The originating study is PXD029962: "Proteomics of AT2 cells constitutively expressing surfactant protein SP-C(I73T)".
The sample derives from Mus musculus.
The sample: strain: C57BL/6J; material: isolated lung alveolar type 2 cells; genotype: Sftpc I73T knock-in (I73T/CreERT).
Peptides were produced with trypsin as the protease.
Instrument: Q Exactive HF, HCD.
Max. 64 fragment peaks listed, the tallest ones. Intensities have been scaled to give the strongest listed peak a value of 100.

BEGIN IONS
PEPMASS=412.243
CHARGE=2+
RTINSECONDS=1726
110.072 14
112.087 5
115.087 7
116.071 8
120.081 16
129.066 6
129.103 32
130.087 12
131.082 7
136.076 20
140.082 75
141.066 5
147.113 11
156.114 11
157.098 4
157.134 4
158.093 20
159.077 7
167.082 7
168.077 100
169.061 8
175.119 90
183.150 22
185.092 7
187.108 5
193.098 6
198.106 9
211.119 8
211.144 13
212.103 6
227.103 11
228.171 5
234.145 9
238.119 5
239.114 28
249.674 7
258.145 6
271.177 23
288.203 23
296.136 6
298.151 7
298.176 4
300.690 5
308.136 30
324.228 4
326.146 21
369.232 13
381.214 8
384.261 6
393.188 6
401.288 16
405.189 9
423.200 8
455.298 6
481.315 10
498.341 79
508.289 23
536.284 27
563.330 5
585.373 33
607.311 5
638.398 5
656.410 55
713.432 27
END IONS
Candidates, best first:
- HTSPLIR (medium)
Assigned peaks: H immonium at 110.072; R-NH3 immonium at 112.087; internal SP-CO at 157.098; y1-NH3 at 158.093; internal SP-H2O at 167.082; y1 at 175.119; internal PL-CO at 183.150; internal SP at 185.092; a2 at 211.119; internal PL at 211.144; b4^2 at 212.103; b2 at 239.114; y4^2 at 249.674; y2-NH3 at 271.177; y2 at 288.203; a3 at 298.151; internal SPL at 298.176; b3-H2O at 308.136; internal PLI at 324.228; b3 at 326.146; y3-NH3 at 384.261; y3 at 401.288; b4-H2O at 405.189; b4 at 423.200; y4-NH3 at 481.315; y4 at 498.341; a5 at 508.289; b5 at 536.284; y5 at 585.373